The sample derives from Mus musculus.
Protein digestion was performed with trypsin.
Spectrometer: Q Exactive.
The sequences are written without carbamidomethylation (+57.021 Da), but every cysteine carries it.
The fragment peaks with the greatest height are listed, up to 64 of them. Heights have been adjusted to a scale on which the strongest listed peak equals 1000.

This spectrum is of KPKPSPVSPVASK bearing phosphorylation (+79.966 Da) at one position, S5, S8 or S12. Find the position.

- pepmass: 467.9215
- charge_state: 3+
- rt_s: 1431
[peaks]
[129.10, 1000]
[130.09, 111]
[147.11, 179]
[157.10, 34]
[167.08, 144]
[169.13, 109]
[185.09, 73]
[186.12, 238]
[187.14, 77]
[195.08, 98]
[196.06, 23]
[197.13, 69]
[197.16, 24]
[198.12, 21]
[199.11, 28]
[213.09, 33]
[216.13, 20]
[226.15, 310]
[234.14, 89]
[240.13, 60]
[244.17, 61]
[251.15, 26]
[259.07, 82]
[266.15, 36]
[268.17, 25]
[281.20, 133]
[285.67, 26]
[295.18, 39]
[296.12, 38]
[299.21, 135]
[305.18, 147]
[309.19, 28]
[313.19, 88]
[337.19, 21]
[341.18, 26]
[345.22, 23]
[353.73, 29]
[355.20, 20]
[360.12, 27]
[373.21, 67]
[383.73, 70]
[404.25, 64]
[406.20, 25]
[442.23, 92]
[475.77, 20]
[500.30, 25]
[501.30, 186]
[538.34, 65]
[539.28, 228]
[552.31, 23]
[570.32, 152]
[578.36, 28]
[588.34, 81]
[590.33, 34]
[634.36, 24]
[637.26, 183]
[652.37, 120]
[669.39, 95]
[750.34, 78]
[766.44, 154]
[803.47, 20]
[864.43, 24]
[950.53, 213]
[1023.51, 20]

Site assignment: S8 (KPKPSPVS[+79.9663]PVASK). S8 accounts for b5 at 538.34 and y8 at 864.43, which S5 cannot do. Putting the modification on S8 matches y2 at 234.14, y3 at 305.18 and y5 at 501.30; putting it on S12 does not.

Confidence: 0.99
Assignments:
y1-H2O 129.10
b2 226.15
y10-H3PO4 950.53
y5 501.30
y1 147.11
y8-H3PO4 766.44
y6-H3PO4 570.32
y3 305.18
y1-NH3 130.09
y7-H3PO4 669.39
b8-H2O^2+ 442.23
y2 234.14
internal KPS 313.19
y12-H3PO4^2+ 588.34
y7-NH3 750.34
y8-H3PO4^2+ 383.73
b5 538.34
y4 404.25
internal KPS-H2O 295.18
b6-H2O^2+ 309.19
y6-H3PO4^2+ 285.67
y5^2+ 251.15
internal PVA 268.17
b10-H3PO4^2+ 500.30
y8 864.43
b8-H3PO4 803.47
y10-H3PO4^2+ 475.77
y2-H2O 216.13